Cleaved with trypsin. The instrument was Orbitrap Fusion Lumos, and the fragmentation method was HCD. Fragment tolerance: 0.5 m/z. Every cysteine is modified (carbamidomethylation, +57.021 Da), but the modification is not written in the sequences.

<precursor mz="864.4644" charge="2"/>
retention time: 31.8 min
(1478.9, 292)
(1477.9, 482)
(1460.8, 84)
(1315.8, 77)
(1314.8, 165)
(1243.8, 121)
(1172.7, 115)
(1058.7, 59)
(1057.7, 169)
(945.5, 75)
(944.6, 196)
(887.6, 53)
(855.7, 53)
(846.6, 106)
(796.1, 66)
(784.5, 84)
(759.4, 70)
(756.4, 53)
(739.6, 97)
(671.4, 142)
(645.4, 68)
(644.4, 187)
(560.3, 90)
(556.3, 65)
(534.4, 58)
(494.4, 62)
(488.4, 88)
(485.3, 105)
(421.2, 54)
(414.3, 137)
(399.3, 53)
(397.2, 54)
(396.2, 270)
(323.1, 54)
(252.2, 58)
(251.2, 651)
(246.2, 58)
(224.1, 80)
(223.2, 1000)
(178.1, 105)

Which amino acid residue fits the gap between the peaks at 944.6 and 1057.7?
Gap: 113.1 | Match: leucine or isoleucine (L/I) | Residue mass: 113.1

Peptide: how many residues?
It has 16 residues.

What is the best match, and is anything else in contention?
1. HIYAADIGKDGVNQVK (confidence 0.99)

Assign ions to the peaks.
m/z 246.2: y2
m/z 488.4: y4
m/z 644.4: y6
m/z 759.4: y7
m/z 887.6: y8
m/z 944.6: y9
m/z 1057.7: y10
m/z 1172.7: y11
m/z 1243.8: y12
m/z 1314.8: y13
m/z 1477.9: y14
m/z 739.6: y14(2+)
m/z 796.1: y15(2+)
m/z 251.2: b2
m/z 414.3: b3
m/z 485.3: b4
m/z 556.3: b5
m/z 671.4: b6
m/z 784.5: b7
m/z 421.2: b8(2+)
m/z 1460.8: y14-NH3
m/z 396.2: b3-H2O
m/z 223.2: a2
m/z 756.4: a7
m/z 855.7: parent-H2O(2+)
m/z 645.4: y6+i
m/z 945.5: y9+i
m/z 1058.7: y10+i
m/z 1315.8: y13+i
m/z 1478.9: y14+i

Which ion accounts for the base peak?
m/z: 223.2 | Ion: a2 | Description: the first 2 residues (HI), charge 1+, minus CO